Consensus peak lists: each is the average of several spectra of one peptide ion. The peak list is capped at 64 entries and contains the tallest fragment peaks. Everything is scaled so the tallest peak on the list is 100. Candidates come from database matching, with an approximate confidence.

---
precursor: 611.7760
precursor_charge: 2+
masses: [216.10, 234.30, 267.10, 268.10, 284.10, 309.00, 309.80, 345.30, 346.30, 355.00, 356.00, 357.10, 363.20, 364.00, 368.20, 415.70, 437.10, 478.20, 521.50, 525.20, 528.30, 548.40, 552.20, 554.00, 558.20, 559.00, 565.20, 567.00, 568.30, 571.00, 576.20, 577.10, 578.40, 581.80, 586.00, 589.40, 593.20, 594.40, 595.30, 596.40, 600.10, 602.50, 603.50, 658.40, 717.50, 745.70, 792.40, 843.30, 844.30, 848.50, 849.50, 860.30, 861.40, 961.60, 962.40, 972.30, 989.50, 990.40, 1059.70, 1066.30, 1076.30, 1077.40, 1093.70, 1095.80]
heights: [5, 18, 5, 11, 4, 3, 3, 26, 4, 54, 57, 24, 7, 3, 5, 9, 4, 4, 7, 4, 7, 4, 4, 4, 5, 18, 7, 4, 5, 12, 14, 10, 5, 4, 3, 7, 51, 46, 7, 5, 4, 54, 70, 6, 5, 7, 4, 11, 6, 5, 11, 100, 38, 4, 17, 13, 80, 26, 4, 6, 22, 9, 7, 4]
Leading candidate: RWNNSSDESK (99%)
Chemical formula: C49H75N17O20
Calculated monoisotopic mass: 1221.5374 Da
Matched intensity: 43%
Cleavages seen: 7 of 9
Organism: Schizosaccharomyces pombe
Order not shown by the fragments: W2-N4
Fragment ions: 860.30 [b7], 989.50 [b8], 602.50 [precursor-H2O²⁺], 861.40 [b7 M+1], 990.40 [b8 M+1], 1076.30 [b9], 234.30 [y2], 972.30 [b8-NH3], 571.00 [b4], 843.30 [b7-NH3], 1077.40 [b9 M+1], 565.20 [y5], 363.20 [y3], 1066.30 [y9], 844.30 [b7-NH3 M+1], 658.40 [b5], 216.10 [y2-H2O], 478.20 [y4]

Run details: This one is from Schizosaccharomyces pombe. Precursor fragmentation: CID. Expect fragment mass errors of up to 0.5 m/z.